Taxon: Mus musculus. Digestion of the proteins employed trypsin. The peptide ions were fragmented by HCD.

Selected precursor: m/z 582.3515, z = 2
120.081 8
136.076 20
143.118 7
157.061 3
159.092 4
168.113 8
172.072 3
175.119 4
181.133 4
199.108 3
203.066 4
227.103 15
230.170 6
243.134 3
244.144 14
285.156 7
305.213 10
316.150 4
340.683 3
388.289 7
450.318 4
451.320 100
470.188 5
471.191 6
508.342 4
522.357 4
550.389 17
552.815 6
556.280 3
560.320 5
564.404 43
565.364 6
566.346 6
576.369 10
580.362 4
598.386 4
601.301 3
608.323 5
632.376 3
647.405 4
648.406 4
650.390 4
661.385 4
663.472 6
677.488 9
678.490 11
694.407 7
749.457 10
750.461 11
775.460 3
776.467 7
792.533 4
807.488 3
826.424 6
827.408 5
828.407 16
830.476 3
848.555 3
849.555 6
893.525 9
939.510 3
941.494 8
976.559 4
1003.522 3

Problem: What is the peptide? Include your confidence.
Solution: SDLGNLLK[+304.2071]
Assignment confidence: 98%
Runners-up: n/a

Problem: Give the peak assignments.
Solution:
b2	203.066
int. LGN	285.156
cleaved tag	305.213
b3	316.150
y1	451.320
b5-17	470.188
y2	564.404
y3	677.488
y5	848.555

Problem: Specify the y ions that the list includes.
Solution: y1, y2, y3 and y5.

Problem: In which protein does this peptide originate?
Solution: UDP-N-acetylglucosamine--peptide N-acetylglucosaminyltransferase 110 kDa subunit (Ogt, Q8CGY8), residues 161 to 168.